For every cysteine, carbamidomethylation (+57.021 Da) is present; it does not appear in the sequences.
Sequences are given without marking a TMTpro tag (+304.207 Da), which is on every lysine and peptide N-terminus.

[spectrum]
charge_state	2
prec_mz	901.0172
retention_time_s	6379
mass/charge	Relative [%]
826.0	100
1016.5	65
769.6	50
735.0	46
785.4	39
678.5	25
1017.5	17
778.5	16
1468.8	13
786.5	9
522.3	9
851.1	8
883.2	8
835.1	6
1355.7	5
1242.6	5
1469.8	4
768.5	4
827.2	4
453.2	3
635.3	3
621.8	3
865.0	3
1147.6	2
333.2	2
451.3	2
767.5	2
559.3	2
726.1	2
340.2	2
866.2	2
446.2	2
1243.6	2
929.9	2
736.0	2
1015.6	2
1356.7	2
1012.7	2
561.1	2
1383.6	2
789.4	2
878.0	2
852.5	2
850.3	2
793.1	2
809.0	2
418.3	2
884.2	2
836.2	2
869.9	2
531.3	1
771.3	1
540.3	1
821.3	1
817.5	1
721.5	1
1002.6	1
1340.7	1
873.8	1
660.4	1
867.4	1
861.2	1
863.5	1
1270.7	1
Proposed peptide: IIEENIPELLSLN
Estimated probability: 99%
Mods: only the fixed ones | Error: -0.4 ppm | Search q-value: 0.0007 | Termini: one end was not made by the enzyme
Fragment assignments: 1016.5 b6; 785.4 y7; 1017.5 b6 iso1; 1468.8 b10; 786.5 y7 iso1; 1355.7 b9; 1242.6 b8; 1469.8 b10 iso1; 333.2 y3; 767.5 y7-H2O; 559.3 y5; 446.2 y4; 1243.6 b8 iso1; 1356.7 b9 iso1

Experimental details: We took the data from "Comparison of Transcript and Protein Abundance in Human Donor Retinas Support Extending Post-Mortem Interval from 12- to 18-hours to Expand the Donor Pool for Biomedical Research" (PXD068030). Biological source: Homo sapiens. The proteins underwent trypsin digestion. Spectra were acquired by CID fragmentation; the instrument was Orbitrap Eclipse. Fragments were measured at unit resolution, so match them within 0.5 m/z.